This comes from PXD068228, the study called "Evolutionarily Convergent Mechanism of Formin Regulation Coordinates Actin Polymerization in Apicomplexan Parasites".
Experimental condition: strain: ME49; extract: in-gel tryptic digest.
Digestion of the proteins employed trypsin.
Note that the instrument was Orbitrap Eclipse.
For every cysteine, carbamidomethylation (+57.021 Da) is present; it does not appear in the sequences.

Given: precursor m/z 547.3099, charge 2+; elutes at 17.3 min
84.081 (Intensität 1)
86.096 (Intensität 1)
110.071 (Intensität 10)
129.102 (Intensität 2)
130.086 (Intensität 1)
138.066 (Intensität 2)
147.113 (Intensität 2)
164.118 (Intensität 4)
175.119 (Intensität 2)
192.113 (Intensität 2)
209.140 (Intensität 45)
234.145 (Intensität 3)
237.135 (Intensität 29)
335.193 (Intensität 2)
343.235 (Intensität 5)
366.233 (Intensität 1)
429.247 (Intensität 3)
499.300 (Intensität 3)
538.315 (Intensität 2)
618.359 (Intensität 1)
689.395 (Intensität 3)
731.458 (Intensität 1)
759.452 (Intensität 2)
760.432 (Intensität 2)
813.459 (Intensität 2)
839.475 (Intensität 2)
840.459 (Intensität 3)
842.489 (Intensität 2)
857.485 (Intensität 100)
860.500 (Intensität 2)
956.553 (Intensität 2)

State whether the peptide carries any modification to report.
No, nothing to report.

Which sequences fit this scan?
HVPAAATTGLR
Est. probability: 99%

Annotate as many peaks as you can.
{"y1": 175.12, "y6": 618.36, "y7": 689.40, "y8": 760.43, "y9": 857.49, "y9++": 429.25, "y10": 956.55, "b2": 237.14, "y9-H2O": 839.48, "y9-NH3": 840.46, "a2": 209.14, "imm(L/I)": 86.10, "imm(H)": 110.07}
Looks chimeric with: RKVDFLTSK, charge 2, m/z 547.32; its peaks: y1 147.11, y2 234.15, y3 335.19, b4 499.30, b6 759.45, b7 860.50